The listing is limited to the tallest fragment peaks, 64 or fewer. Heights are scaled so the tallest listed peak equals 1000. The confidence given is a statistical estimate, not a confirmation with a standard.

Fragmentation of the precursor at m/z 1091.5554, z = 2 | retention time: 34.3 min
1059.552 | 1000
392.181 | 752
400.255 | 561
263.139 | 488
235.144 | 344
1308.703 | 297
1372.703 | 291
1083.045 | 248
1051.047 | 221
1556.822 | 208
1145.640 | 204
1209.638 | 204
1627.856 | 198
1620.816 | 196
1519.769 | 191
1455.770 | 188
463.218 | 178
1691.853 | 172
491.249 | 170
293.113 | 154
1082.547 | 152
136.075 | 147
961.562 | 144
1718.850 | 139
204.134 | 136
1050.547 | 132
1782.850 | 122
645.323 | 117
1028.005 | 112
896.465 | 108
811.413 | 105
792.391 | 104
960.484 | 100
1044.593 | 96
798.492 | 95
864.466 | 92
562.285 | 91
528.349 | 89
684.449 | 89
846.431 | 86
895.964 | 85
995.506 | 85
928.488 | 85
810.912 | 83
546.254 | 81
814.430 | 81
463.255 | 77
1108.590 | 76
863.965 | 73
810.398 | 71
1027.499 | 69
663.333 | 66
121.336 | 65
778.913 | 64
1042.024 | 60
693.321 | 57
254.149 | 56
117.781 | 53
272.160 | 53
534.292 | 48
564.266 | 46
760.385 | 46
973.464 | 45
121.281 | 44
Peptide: VYEVATFYTM[Oxidation]YNRKPVGK, probability 99%
Chemical formula: C101H152N24O28S
Matched intensity: 90%
Bonds covered: 15 of 17
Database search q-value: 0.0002
From protein: NADH dehydrogenase [ubiquinone] flavoprotein 2, mitochondrial (NDUFV2, P19404)
Protein's organism: Homo sapiens
Order taken from the database: P15-V16, G17-K18
Peaks accounted for: 204.134 -> y(2) +GK | 400.255 -> y(4) +PV | 528.349 -> y(5) +K | 684.449 -> y(6) +R | 798.492 -> y(7) +N | 961.562 -> y(8) +Y | 1108.590 -> y(9) +M[Oxidation] | 1209.638 -> y(10) +T | 1372.703 -> y(11) +Y | 1519.769 -> y(12) +F | 760.385 -> y(12)^2 | 1620.816 -> y(13) +T | 810.912 -> y(13)^2 | 1691.853 -> y(14) +A | 846.431 -> y(14)^2 | 895.964 -> y(15)^2 +V | 960.484 -> y(16)^2 +E | 1042.024 -> y(17)^2 +Y | 263.139 -> b(2) +VY | 392.181 -> b(3) +E | 491.249 -> b(4) +V | 562.285 -> b(5) +A | 663.333 -> b(6) +T | 810.398 -> b(7) +F | 973.464 -> b(8) +Y | 1782.850 -> b(14) | 1044.593 -> y(9)-CH4SO | 1145.640 -> y(10)-CH4SO | 1308.703 -> y(11)-CH4SO | 1455.770 -> y(12)-CH4SO | 1556.822 -> y(13)-CH4SO | 778.913 -> y(13)-CH4SO^2 | 1627.856 -> y(14)-CH4SO | 814.430 -> y(14)-CH4SO^2 | 863.965 -> y(15)-CH4SO^2 | 928.488 -> y(16)-CH4SO^2 | 645.323 -> b(6)-H2O | 792.391 -> b(7)-H2O | 1718.850 -> b(14)-CH4SO | 235.144 -> a(2) | 463.255 -> a(4) | 534.292 -> a(5) | 1059.552 -> precursor-CH4SO^2 | 1082.547 -> precursor-H2O^2 | 1083.045 -> precursor-NH3^2 | 254.149 -> PVG internal | 272.160 -> VAT internal | 293.113 -> YE internal | 463.218 -> YEVA internal | 136.075 -> Y immonium | 811.413 -> y(13)^2 isotope | 864.466 -> y(15)-CH4SO^2 isotope | 896.465 -> y(15)^2 isotope

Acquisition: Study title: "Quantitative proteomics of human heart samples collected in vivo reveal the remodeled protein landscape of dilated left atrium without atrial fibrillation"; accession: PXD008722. In terms of species, the sample is from Homo sapiens. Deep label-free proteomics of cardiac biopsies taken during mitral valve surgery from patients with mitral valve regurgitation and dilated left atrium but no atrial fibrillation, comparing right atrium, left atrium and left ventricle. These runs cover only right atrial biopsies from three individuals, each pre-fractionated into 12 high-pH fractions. Sample conditions: material: right atrium biopsy; clinical group: mitral valve regurgitation; fraction: 7. Proteolysis: trypsin. The measurements used Q Exactive as the mass spectrometer and HCD for fragmentation.